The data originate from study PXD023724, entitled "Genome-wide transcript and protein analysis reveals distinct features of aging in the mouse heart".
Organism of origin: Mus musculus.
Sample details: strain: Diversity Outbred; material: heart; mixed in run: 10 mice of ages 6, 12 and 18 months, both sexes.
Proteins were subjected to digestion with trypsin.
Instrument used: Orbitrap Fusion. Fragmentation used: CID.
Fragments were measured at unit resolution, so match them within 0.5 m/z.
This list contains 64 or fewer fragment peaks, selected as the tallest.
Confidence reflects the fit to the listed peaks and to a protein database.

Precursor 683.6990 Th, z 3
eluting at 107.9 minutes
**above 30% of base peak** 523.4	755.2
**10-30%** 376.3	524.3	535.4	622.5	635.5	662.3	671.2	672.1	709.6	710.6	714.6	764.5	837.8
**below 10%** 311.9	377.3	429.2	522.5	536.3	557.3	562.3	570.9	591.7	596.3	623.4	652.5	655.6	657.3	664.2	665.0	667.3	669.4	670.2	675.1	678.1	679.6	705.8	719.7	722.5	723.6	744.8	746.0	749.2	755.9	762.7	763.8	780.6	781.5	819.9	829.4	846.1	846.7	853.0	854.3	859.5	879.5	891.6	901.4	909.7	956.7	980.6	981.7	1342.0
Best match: TIRPMDIEAIEASVM[Oxidation]K[TMT6plex]
Match confidence: 98%
Modifications: oxidation on M15 and a TMT 6/10/11-plex tag on K16
Chemical formula: C85[13C]4H154N21[15N]O28S2
Error: -4.7 ppm
Intensity explained: 60%
Protein: Pyruvate dehydrogenase E1 component subunit beta, mitochondrial (Pdhb, Q9D051)
Organism: Mus musculus
Observed mass: 2048.075 Da
Peak labels: {"523.4": "y2+", "755.2": "b14-H2O++", "671.2": "b12++", "376.3": "y1+", "837.8": "b15++", "524.3": "y2+ iso1", "714.6": "b13++ or b6+", "709.6": "y4+", "622.5": "y3+", "635.5": "b11++", "662.3": "b12-H2O++ or b12-NH3++", "678.1": "parent-H2O+++", "780.6": "y5+", "762.7": "y5-H2O+", "909.7": "y6+", "377.3": "y1+ iso1", "570.9": "b10++", "956.7": "b8+", "311.9": "y3++", "781.5": "y5+ iso1", "891.6": "y6-H2O+", "623.4": "y3+ iso1"}